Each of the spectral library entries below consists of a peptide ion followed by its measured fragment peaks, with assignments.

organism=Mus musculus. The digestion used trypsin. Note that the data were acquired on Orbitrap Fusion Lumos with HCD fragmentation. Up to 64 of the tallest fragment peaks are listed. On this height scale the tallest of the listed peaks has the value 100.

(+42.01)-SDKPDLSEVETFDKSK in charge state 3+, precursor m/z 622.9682
120.081 / 16 F immonium
129.102 / 61 y1-18
130.048 / 8 b1
147.113 / 7 y1
178.262 / 34
199.071 / 12
201.123 / 16 LS internal
210.025 / 20
213.087 / 10 PD internal
216.135 / 9 y2-18
217.083 / 8 a2
221.128 / 9
226.118 / 24
228.134 / 17
228.485 / 8
229.118 / 9 DL internal
234.145 / 14 y2
243.134 / 16
244.129 / 22 DK internal
273.120 / 7
326.172 / 10 PDL internal
337.154 / 7
362.241 / 25 y3
363.193 / 8 y6^2+
378.240 / 7
384.181 / 13 b7-18^2+
418.710 / 21 y7-18^2+
427.224 / 8
448.704 / 18 b8-18^2+
460.243 / 10 y4-17
477.263 / 36 y4
491.774 / 7
532.766 / 9 y9-18^2+
535.948 / 8
541.625 / 8
585.254 / 31 b5
611.296 / 8
616.969 / 11 prec-18^3+
617.295 / 17 prec-17^3+
642.350 / 8
670.345 / 32 a6
680.328 / 10 b6-18
698.338 / 23 b6
725.386 / 85 y6
746.358 / 9
747.871 / 45 y13^2+
767.359 / 37 b7-18
785.364 / 28 b7
817.421 / 10
818.412 / 10
836.421 / 32 y7-18
853.454 / 19
854.427 / 100 y7
896.398 / 25 b8-18
904.447 / 17
914.410 / 79 b8
936.497 / 9
953.488 / 38 y8
981.530 / 12
984.497 / 22
1013.492 / 14 b9
1113.532 / 25
1170.579 / 12
1573.882 / 8
P(correct): 99%